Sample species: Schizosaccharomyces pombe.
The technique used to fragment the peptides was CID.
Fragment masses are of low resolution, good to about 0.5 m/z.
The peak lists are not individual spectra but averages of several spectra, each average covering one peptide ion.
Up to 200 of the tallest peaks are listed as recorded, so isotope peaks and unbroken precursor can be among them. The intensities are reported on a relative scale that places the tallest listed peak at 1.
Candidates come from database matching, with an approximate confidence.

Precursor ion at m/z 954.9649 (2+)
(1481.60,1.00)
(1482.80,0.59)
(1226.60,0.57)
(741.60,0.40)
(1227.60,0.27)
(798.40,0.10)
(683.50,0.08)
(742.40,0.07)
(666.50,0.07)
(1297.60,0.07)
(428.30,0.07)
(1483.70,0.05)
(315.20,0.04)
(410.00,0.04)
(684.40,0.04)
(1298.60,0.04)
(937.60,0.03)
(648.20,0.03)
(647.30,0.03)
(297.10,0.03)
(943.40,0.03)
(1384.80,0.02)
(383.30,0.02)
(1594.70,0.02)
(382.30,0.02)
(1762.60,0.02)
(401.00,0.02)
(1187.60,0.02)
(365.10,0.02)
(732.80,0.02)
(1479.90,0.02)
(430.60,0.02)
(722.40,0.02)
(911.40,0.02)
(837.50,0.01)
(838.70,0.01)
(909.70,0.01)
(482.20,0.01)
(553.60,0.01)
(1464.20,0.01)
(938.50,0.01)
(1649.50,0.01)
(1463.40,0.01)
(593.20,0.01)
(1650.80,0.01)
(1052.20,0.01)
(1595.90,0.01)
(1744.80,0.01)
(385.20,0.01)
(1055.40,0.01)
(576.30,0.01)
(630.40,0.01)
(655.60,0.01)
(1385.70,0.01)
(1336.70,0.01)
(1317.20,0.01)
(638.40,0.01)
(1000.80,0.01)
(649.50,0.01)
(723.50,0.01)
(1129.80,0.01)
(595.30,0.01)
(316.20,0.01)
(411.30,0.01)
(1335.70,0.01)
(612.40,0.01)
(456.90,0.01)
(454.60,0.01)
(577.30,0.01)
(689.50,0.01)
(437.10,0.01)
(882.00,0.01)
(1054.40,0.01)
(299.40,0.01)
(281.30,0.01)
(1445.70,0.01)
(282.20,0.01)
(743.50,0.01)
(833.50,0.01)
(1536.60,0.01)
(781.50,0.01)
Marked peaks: 1226.60 y10 | 1297.60 y11 | 1384.80 y12 | 1481.60 y13 | 741.60 y13²⁺ | 1594.70 y14 | 798.40 y14²⁺ | 315.20 b3 | 428.30 b4 | 683.50 b7 | 297.10 b3-H2O | 410.00 b4-H2O | 666.50 b7-NH3 | 684.40 b7 iso1 | 1227.60 y10 iso1 | 1385.70 y12 iso1
Candidate sequences:
* ENALPSAPEYDEYGIIK - 0.99
Bond coverage: 5 of 16
From protein: eIF-2-alpha kinase activator gcn1 (gcn1, Q10105)
Location: 1181-1197
Residues whose order the peaks leave open: E1-A3, P8-K17